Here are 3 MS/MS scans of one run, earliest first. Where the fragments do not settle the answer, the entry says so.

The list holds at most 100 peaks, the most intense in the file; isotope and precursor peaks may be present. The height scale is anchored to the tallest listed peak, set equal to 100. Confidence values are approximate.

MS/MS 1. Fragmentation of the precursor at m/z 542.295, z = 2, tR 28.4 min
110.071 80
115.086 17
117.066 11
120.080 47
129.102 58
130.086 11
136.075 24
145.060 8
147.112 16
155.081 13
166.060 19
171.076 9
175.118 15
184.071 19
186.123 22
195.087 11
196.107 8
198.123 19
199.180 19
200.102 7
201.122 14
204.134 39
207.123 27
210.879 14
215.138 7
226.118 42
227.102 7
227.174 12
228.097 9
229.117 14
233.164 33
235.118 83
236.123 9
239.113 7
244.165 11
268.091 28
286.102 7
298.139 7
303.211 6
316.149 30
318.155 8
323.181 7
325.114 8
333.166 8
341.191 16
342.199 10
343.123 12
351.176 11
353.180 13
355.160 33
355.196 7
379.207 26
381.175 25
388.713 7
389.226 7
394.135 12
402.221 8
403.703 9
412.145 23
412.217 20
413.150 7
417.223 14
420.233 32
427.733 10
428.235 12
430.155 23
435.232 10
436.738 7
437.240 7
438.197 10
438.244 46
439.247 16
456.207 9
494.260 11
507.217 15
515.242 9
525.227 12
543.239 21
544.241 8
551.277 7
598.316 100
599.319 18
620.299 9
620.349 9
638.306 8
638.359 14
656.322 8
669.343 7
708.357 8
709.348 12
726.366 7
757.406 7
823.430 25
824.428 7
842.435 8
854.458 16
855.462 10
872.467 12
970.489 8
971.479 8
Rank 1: no confident match

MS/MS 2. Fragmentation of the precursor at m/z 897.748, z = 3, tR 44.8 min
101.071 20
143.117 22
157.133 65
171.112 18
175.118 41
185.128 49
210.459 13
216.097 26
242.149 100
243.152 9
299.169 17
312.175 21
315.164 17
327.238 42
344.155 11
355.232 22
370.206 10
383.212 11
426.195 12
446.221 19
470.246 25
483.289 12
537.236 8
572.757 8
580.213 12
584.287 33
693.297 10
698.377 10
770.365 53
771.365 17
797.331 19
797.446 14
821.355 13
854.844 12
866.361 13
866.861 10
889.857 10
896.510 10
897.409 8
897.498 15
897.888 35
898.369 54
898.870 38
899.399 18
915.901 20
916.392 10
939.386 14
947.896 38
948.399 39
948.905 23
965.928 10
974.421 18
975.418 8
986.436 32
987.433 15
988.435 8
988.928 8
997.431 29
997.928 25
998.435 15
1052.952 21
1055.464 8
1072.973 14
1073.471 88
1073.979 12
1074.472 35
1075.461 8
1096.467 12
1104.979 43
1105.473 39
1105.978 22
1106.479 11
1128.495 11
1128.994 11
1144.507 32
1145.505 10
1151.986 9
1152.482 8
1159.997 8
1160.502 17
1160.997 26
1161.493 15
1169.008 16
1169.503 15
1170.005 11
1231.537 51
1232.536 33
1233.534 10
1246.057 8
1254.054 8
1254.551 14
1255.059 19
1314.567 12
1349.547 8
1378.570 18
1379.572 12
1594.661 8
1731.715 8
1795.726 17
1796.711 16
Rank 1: unassigned

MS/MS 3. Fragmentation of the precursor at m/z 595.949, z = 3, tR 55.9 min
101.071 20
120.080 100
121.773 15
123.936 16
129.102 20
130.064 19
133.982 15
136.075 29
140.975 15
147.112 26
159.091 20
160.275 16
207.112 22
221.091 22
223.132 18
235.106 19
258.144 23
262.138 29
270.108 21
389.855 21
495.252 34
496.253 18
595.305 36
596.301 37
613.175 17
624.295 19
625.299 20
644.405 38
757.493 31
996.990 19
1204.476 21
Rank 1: no confident match

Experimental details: The sample material stems from Actinia fragacea. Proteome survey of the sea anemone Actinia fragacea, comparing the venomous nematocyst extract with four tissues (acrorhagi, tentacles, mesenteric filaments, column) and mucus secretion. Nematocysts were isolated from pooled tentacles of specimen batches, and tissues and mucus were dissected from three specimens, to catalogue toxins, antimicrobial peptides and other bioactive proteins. The digesting enzyme was trypsin. These spectra were measured on Q Exactive HF.